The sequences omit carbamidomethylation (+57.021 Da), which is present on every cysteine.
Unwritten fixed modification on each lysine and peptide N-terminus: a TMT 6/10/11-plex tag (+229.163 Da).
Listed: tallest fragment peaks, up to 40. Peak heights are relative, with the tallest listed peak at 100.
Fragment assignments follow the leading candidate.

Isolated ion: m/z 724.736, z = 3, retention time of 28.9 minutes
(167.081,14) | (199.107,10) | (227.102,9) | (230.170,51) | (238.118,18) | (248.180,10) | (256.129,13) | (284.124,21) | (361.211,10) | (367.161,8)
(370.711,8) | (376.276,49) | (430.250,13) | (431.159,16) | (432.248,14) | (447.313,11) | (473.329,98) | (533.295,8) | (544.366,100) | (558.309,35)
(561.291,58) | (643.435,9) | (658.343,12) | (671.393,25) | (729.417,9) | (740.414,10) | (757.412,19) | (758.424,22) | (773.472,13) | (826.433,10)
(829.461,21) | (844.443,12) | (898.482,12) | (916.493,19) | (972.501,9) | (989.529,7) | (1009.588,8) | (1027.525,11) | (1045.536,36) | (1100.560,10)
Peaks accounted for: y3 544.37, y2 473.33, whole tag 230.17, y1 376.28, b8 1045.54, b3 558.31, b4 671.39, b5 758.42, b6 829.46, b7 916.49, internal PSA-H2O 238.12, y5 773.47, internal PSA 256.13, b2 430.25, b7-H2O 898.48, b8-H2O 1027.53, b5-H2O 740.41, internal EP-CO 199.11, internal EP 227.10
Sequence: AEQLSASEPSAVTQAPK (prob. 0.99)
Modified residues: only the fixed ones
Formula: C88[13C]8H160N22[15N]2O32
Bonds covered: 11 of 16
Protein's organism: Rattus norvegicus
Observed mass: 2171.186 Da
Order not shown by the fragments: A1-E2, P9-V12, T13-Q14

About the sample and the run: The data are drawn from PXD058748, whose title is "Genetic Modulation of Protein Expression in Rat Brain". Species sampled: Rattus norvegicus. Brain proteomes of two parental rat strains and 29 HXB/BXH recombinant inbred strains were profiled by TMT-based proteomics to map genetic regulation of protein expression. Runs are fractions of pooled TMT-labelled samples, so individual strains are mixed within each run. Experimental condition: material: whole brain. The peptides result from digestion with trypsin. MS/MS on Orbitrap Fusion, fragmentation by HCD.